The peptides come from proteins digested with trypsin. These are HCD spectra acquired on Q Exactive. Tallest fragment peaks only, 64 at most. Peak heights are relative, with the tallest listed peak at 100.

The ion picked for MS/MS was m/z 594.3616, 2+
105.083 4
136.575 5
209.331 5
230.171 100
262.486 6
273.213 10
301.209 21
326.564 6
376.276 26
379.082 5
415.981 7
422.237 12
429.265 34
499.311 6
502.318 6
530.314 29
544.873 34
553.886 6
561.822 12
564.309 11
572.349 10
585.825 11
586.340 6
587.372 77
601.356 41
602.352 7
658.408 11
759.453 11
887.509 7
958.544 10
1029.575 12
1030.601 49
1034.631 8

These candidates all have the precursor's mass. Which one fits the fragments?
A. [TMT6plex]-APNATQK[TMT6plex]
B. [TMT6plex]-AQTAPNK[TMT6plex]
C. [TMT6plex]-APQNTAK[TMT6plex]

Candidate B. The matched b and y ions number 3 for A, 9 for B and 3 for C.

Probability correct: 99%
Annotated peaks: cleaved tag (230.171); a1 (273.213); b1 (301.209); y1 (376.276); b2 (429.265); a3 (502.318); b3 (530.314); y3 (587.372); b4 (601.356); y4 (658.408); y5 (759.453); y6 (887.509)